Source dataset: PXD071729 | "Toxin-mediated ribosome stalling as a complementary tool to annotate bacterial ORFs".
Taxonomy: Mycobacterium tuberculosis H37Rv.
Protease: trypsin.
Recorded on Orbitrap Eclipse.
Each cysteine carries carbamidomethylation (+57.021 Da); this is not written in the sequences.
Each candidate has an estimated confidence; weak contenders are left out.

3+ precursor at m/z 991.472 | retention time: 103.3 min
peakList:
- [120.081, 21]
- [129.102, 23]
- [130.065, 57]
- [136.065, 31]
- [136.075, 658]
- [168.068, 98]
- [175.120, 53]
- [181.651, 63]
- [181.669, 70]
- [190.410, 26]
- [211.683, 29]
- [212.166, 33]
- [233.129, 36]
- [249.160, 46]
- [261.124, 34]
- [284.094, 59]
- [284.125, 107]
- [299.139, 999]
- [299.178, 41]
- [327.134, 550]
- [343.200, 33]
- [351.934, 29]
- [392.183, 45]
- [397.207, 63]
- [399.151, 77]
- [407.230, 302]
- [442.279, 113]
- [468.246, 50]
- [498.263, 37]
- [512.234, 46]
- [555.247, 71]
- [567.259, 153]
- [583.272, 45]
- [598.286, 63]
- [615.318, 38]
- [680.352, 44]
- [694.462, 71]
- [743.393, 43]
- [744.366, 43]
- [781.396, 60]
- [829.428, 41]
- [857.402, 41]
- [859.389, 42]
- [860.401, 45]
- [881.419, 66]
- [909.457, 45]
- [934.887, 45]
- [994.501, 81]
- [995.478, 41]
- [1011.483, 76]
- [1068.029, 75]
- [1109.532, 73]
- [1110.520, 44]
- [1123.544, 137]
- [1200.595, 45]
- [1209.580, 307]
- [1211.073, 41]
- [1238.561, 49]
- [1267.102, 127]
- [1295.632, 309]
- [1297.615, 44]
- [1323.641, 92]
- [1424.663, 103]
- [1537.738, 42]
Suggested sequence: YYIDPADIAFEHLEPTSTQTLCPYK
Reliability: 99%
Formula: C136H198N30O43S
Intensity explained: 71%
Source protein: Conserved protein (Rv1056, O53404)
Location: 169-193
Organism: Mycobacterium tuberculosis
Fragment ions: 120.081 immonium F; 129.102 y1-H2O; 136.075 immonium Y; 233.129 int(PY-CO); 261.124 int(PY); 284.125 int(DPA); 299.139 a2; 327.134 b2; 343.200 int(QTL); 392.183 int(YID); 397.207 int(IDPA); 399.151 int(DPAD); 407.230 y3; 468.246 int(PADIA); 555.247 b4; 567.259 y4; 615.318 int(PADIAF); 680.352 y5; 781.396 y6; 909.457 y7; 1011.483 y17++; 1068.029 y18++; 1200.595 y21-H2O++; 1209.580 y21++; 1267.102 y22++; 1295.632 y11; 1323.641 y23++; 1424.663 y12; 1537.738 y13